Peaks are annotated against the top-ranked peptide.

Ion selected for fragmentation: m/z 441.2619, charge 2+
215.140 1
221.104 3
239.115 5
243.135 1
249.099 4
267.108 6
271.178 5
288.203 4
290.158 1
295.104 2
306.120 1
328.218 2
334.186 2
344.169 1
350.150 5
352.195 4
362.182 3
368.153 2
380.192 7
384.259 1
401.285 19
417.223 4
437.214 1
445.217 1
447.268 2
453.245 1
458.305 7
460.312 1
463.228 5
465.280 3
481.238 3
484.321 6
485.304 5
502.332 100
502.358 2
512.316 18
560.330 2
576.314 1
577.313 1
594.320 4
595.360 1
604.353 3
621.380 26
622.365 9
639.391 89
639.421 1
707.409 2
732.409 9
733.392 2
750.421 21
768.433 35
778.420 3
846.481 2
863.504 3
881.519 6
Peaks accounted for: 288.203 y(2) | 401.285 y(3) | 502.332 y(4) | 639.391 y(5) | 768.433 y(6) | 243.135 b(2) | 380.192 b(3) | 481.238 b(4) | 594.320 b(5) | 707.409 b(6) | 271.178 y(2)-NH3 | 384.259 y(3)-NH3 | 484.321 y(4)-H2O | 485.304 y(4)-NH3 | 621.380 y(5)-H2O | 622.365 y(5)-NH3 | 750.421 y(6)-H2O | 362.182 b(3)-H2O | 463.228 b(4)-H2O | 576.314 b(5)-H2O | 215.140 a(2) | 352.195 a(3) | 453.245 a(4) | 881.519 parent | 249.099 int. EH-H2O | 267.108 int. EH | 368.153 int. EHT | 465.280 int. HTLL
Matches: {"LEHTLLR": "99%"}
Formula: C39H68N12O11
Calculated mass: 880.5131 Da
Precursor error: -4.3 ppm
Bonds covered: 6 of 6
Protein's organism: Bos taurus
Observed mass: 880.509 Da

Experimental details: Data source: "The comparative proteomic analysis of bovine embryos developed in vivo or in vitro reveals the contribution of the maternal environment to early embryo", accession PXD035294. The biological source of the sample is Bos taurus. The sample: material: pool of 4 embryos; time: 8-12 cell stage. Protein digestion was performed with trypsin. Instrument for these spectra: timsTOF.